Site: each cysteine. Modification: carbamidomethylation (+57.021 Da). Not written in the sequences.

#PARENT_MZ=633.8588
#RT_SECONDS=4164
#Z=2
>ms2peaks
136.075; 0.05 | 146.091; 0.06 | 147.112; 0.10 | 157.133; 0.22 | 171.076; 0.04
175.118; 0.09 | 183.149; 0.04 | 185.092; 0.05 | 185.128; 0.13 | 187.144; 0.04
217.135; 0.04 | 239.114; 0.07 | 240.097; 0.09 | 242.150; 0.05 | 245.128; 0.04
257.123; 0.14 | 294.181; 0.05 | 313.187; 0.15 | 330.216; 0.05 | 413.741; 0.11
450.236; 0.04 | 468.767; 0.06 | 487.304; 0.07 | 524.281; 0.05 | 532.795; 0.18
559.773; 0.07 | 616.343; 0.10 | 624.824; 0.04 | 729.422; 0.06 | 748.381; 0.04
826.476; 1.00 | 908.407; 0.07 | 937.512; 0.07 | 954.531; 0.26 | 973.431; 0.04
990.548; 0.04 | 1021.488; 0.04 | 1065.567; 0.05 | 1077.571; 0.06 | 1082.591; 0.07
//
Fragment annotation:
y1	175.118
y5	616.343
y6	729.422
y7	826.476
y7++	413.741
y8	954.531
y9	1082.591
b2	185.128
b3	313.187
y8-NH3	937.512
y8-H2O++	468.767
y9-NH3	1065.567
y9-H2O++	532.795
a2	157.133
int(LQ)	242.150
int(QQ)	257.123
Top candidate: ALQQPLEQLAR 99%
PTMs: none
Molecular formula: C55H95N17O17
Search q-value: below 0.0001
Measured neutral mass: 1265.703 Da

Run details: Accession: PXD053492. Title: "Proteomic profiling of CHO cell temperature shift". The sample analysed here came from Cricetulus griseus. Digestion of the proteins employed trypsin. Instrument and fragmentation method: Orbitrap Eclipse, HCD.